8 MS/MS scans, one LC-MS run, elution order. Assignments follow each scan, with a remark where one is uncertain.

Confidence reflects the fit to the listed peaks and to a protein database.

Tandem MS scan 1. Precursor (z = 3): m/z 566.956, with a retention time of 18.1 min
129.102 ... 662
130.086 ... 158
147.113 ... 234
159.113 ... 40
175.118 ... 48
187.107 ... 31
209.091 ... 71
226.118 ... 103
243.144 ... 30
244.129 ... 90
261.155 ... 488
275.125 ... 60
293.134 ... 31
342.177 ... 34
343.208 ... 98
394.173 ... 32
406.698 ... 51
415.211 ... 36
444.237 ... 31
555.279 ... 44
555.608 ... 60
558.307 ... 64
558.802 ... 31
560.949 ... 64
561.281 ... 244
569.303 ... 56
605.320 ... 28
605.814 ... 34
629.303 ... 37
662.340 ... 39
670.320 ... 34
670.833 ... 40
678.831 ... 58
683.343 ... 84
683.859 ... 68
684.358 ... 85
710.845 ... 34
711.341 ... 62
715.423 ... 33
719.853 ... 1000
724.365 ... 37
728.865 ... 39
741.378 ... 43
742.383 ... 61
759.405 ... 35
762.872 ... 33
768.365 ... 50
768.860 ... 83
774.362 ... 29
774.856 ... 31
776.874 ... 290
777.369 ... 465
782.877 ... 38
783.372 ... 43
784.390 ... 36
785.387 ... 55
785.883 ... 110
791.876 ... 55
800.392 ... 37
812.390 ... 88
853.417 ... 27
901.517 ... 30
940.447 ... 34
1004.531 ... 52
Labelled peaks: 147.113 y1 +K, 261.155 y2 +N, 759.405 y6, 444.237 y7(2+) +Q, 678.831 y11(2+), 800.392 y13(2+) +SR, 187.107 b2 +VS, 343.208 b3 +R, 569.303 b5 +PE, 683.343 b6 +N, 342.177 b6(2+), 812.390 b7 +E, 406.698 b7(2+), 940.447 b8 +Q, 605.320 b10(2+) +LR, 662.340 b11(2+) +N, 719.853 b12(2+) +D, 776.874 b13(2+) +N, 129.102 y1-18, 130.086 y1-17, 243.144 y2-18, 244.129 y2-17, 629.303 y5-17, 742.383 y6-17, 670.320 y11-17(2+), 791.876 y13-17(2+), 710.845 b12-18(2+), 711.341 b12-17(2+), 768.365 b13-17(2+), 159.113 a2, 784.390 a7, 560.949 parent-18(3+), 561.281 parent-17(3+), 768.860 b13-17(2+) M+1, 777.369 b13(2+) M+1
Best candidate: VSRPENEQLRNDNK
Confidence in the match: 99%
Runners-up: none found
Modified residues: none; Chemical formula: C68H115N25O26; Stretches of unproven order: P4-E5, L9-R10

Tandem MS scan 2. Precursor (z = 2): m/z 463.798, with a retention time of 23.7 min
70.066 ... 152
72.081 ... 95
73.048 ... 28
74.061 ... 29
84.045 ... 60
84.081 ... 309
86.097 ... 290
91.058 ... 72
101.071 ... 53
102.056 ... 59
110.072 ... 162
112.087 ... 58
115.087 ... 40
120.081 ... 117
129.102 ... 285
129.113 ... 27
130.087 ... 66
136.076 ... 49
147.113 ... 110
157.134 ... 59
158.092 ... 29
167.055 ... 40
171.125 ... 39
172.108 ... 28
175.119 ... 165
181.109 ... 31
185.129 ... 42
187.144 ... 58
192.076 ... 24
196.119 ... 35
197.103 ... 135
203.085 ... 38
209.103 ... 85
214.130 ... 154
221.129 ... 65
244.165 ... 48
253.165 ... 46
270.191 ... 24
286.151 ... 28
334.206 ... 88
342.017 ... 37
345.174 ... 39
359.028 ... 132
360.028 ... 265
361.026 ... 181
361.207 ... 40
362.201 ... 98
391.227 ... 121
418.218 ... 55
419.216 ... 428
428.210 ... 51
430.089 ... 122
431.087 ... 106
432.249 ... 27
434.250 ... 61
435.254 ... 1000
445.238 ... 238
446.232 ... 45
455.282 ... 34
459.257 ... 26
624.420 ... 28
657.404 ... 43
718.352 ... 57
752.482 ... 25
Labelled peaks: 175.119 y1 +R, 657.404 y5, 270.191 b2 +LR, 624.420 b5 +QII, 752.482 b6 +Q, 158.092 y1-17, 286.151 y2-17, 253.165 b2-17, 455.282 parent-17(2+), 84.045 immonium Q-17, 86.097 immonium L/I, 101.071 immonium Q, 112.087 immonium R-17, 129.113 immonium R
Best candidate: LRQIIQR
Confidence in the match: 65%
Runners-up: none found

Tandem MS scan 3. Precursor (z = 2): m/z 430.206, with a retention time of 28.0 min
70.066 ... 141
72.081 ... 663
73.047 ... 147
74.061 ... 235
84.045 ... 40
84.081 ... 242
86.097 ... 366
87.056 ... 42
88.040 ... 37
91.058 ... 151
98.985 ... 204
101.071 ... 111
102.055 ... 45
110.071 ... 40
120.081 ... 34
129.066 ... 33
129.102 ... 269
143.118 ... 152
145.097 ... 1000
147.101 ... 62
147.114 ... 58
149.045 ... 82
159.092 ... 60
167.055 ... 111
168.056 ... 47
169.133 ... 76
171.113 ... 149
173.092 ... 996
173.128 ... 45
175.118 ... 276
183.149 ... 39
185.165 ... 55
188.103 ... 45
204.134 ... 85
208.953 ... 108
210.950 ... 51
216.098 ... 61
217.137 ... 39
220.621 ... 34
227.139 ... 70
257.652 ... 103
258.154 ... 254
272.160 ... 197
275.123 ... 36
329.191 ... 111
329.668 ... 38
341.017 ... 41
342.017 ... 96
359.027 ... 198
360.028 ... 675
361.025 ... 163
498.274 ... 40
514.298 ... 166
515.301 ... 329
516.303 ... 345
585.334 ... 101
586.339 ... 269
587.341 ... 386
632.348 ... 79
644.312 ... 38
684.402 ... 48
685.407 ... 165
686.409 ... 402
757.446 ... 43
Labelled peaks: 175.118 y1 +R, 329.191 y3 +PG, 644.312 y5 +EW, 216.098 b2 +NT, 87.056 a1, 188.103 a2, 70.066 immonium P, 74.061 immonium T, 84.045 immonium E-18, 102.055 immonium E, 159.092 immonium W
Best candidate: NTEWPGR
Confidence in the match: 70%
Runners-up: none found
Likely co-fragmented peptide: TAVAPIER/2 at m/z 428.75, with 173.092 b2, 272.160 b3, 514.298 y4, 585.334 y5, 684.402 y6

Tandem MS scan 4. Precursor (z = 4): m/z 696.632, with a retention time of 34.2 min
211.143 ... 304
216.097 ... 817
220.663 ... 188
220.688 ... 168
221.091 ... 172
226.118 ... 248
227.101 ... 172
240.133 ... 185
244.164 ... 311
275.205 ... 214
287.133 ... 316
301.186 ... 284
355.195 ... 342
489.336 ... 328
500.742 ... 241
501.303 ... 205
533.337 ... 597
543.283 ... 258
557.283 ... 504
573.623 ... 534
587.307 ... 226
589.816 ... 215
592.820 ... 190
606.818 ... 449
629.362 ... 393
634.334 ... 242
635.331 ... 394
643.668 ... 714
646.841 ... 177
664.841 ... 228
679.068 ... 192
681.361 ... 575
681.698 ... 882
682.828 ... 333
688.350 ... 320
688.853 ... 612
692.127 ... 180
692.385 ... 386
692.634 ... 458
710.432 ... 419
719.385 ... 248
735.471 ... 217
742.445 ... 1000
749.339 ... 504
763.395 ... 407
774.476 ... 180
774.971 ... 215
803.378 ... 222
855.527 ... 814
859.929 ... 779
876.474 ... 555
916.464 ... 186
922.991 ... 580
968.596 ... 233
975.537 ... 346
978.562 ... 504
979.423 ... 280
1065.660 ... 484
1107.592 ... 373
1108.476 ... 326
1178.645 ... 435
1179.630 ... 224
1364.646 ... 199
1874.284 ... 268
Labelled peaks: 244.164 y2 +PK, 301.186 y3 +G, 501.303 y5 +SL, 629.362 y6 +Q, 742.445 y7 +L, 855.527 y8 +I, 1065.660 y10 +PL, 533.337 y10(2+), 710.432 y13(2+) +PEK, 774.476 y14(2+) +K, 679.068 y18(3+), 749.339 b7, 979.423 b9 +TE, 1108.476 b10 +E, 1364.646 b12 +KK, 682.828 b12(2+), 859.929 b15(2+) +PEK, 573.623 b15(3+), 643.668 b17(3+) +PL, 681.361 b18(3+) +I, 692.127 parent-18(4+), 692.385 parent-17(4+), 211.143 int(PL), 227.101 int(PE), 355.195 int(KPE), 681.698 b18(3+) M+1, 692.634 parent-17(4+) M+1, 774.971 y14(2+) M+1
Best candidate: TRTSSSETEEKKPEKPLILQSLGPK
Confidence in the match: 99%
Runners-up: none found
Modified residues: none; Chemical formula: C120H207N33O42; Stretches of unproven order: T1-E7, T8-E9, P13-K15, P16-L17, S21-L22, P24-K25
Likely co-fragmented peptide: TNAENEFVTIKK/2 at m/z 697.37, with 216.097 b2, 275.205 y2, 287.133 b3, 489.336 y4, 735.471 y6, 978.562 y8, 1178.645 y10

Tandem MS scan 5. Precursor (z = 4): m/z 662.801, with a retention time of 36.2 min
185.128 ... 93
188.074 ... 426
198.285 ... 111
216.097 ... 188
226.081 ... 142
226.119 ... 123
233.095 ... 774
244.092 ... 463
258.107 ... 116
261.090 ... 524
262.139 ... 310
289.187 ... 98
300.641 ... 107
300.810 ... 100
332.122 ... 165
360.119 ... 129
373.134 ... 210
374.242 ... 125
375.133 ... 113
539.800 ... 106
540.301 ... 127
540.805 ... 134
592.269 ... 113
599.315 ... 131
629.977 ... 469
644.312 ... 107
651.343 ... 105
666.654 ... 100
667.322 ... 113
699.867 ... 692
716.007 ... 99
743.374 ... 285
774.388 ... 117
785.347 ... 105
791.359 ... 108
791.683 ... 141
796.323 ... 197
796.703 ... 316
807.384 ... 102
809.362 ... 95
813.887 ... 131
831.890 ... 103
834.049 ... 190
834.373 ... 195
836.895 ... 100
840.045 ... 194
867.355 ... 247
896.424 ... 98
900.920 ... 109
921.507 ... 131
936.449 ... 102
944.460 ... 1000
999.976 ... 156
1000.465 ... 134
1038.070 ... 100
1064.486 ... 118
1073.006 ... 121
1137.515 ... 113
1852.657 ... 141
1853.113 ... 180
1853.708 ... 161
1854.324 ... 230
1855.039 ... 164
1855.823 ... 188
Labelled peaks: 262.139 y2 +DK, 809.362 y7, 774.388 y13(2+), 944.460 y16(2+) +PQD, 629.977 y16(3+), 1073.006 y18(2+) +EQ, 796.703 y20(3+) +NE, 261.090 b2 +ME, 375.133 b3 +N, 791.359 y7-18, 999.976 y17-17(2+), 1064.486 y18-17(2+), 233.095 a2, 373.134 int(ENE)
Best candidate: MENEEQPQDERKPEVTCTLEDK
Confidence in the match: 90%
Runners-up: none found
Modified residues: none; Chemical formula: C107H174N30O44S2; Stretches of unproven order: M1-E2, E5-Q6, P7-D9, E10-V15, T16-E20, D21-K22

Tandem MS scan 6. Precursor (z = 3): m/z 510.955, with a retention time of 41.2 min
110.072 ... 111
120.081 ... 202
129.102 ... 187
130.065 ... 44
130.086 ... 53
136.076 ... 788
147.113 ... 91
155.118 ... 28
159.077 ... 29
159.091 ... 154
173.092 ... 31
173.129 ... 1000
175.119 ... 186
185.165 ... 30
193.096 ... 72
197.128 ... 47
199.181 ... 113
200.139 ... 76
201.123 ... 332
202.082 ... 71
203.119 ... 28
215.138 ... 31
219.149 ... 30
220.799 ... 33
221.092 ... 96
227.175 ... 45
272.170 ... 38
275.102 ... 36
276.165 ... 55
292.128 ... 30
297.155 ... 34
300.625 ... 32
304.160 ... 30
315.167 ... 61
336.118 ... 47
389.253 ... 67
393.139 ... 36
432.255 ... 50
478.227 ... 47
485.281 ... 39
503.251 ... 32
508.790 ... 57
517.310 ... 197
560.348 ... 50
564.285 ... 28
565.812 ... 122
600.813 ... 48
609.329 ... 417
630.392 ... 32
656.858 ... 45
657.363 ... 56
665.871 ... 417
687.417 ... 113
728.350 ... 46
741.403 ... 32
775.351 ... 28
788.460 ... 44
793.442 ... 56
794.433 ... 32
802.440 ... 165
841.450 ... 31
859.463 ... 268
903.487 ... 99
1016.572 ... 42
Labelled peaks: 175.119 y1 +R, 304.160 y2 +E, 432.255 y3 +K, 560.348 y4 +K, 788.460 y6 +EV, 903.487 y7 +D, 1016.572 y8 +L, 508.790 y8(2+), 565.812 y9(2+) +N, 609.329 y10(2+) +S, 665.871 y11(2+) +L, 201.123 b2 +SL, 272.170 y4-17(2+), 600.813 y10-17(2+), 656.858 y11-18(2+), 657.363 y11-17(2+), 173.129 a2, 199.181 int(LL-28), 202.082 int(SN), 227.175 int(LL), 297.155 int(LSN-18), 315.167 int(LSN)
Best candidate: SLLSNLDEVKKER
Confidence in the match: 99%
Runners-up: none found
Modified residues: none; Chemical formula: C65H115N19O23; Stretches of unproven order: S1-L2, E8-V9
Likely co-fragmented peptide: YGDGIQLTR/2 at m/z 511.77, with 221.092 b2, 276.165 y2, 336.118 b3, 389.253 y3, 393.139 b4, 517.310 y4, 630.392 y5, 687.417 y6, 802.440 y7, 859.463 y8

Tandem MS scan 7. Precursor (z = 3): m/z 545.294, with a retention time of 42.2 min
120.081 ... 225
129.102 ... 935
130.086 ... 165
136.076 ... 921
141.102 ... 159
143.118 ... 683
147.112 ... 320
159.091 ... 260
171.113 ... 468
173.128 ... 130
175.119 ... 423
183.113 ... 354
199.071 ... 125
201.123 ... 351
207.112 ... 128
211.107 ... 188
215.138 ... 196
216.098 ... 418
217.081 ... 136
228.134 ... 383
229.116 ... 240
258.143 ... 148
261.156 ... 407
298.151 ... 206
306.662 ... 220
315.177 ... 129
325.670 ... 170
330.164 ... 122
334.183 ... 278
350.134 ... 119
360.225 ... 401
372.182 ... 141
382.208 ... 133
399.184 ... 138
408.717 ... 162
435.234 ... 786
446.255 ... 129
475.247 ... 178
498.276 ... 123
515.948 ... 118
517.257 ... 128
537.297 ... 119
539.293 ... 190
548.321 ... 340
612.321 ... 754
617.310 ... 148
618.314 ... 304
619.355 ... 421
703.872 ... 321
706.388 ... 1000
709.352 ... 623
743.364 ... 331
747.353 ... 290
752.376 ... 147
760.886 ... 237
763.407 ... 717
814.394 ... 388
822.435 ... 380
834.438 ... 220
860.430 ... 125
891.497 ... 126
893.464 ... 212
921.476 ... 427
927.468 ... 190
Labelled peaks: 147.112 y1 +K, 763.407 y6, 382.208 y6(2+), 891.497 y7 +K, 446.255 y7(2+), 539.293 y8(2+) +W, 703.872 y11(2+) +SEL, 760.886 y12(2+) +N, 228.134 b2 +LN, 743.364 b6, 129.102 y1-18, 130.086 y1-17, 752.376 y12-17(2+), 211.107 b2-17, 120.081 immonium F, 159.091 immonium W
Best candidate: LNSELWKPESFRK
Confidence in the match: 99%
Runners-up: none found
Modified residues: none; Chemical formula: C75H116N20O21; Stretches of unproven order: S3-L5, P8-R12

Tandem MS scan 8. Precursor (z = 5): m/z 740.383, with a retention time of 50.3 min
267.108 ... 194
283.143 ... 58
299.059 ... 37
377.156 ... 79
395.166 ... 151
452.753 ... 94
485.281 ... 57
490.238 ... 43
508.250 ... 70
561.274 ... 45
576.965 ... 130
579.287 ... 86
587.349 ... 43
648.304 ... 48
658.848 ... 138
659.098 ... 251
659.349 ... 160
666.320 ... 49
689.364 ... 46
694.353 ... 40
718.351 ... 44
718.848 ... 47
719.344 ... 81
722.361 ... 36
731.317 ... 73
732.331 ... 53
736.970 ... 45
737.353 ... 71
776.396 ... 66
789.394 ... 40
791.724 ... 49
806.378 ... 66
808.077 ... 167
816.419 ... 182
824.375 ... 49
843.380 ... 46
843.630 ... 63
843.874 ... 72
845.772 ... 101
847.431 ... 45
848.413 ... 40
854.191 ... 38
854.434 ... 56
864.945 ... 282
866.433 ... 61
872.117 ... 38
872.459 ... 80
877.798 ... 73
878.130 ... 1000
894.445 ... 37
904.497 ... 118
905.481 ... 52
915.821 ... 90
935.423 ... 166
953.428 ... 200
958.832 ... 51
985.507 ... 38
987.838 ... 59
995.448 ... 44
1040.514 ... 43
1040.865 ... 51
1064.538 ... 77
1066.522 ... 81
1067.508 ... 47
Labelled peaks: 587.349 y7, 718.351 y14(2+), 816.419 y16(2+) +PV, 864.945 y17(2+) +P, 576.965 y17(3+), 808.077 y24(3+), 845.772 y25(3+) +L, 878.130 y26(3+) +P, 915.821 y27(3+) +L, 958.832 y28(3+) +E, 987.838 y29(3+) +S, 267.108 b2 +EH, 395.166 b3 +Q, 508.250 b4 +L, 579.287 b5 +A, 666.320 b6 +S, 737.353 b7 +A, 824.375 b8 +S, 953.428 b9 +E, 1066.522 b10 +L, 985.507 b19(2+), 377.156 b3-18, 490.238 b4-18, 561.274 b5-18, 648.304 b6-18, 719.344 b7-18, 806.378 b8-18, 935.423 b9-18, 736.970 parent-17(5+), 718.848 y14(2+) M+1
Best candidate: EHQLASASELPLGSRPAPQPPVPRPEHCEGAAAGLK
Confidence in the match: 90%
Runners-up: none found
Modified residues: none; Chemical formula: C160H257N49O50S; Stretches of unproven order: E1-H2, G13-Q19, P21-V22, P23-E29, G30-K36

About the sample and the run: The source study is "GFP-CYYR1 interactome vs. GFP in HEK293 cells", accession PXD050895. Source species: Homo sapiens. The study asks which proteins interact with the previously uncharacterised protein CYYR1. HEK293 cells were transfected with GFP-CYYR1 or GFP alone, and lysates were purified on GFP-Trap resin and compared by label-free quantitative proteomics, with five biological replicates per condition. Experimental condition: strain: HEK293; material: cell lysate; extract: GFP-Trap affinity pull-down. Protease for the digest: trypsin. Instrument used: Q Exactive HF-X. Fragmentation used: HCD.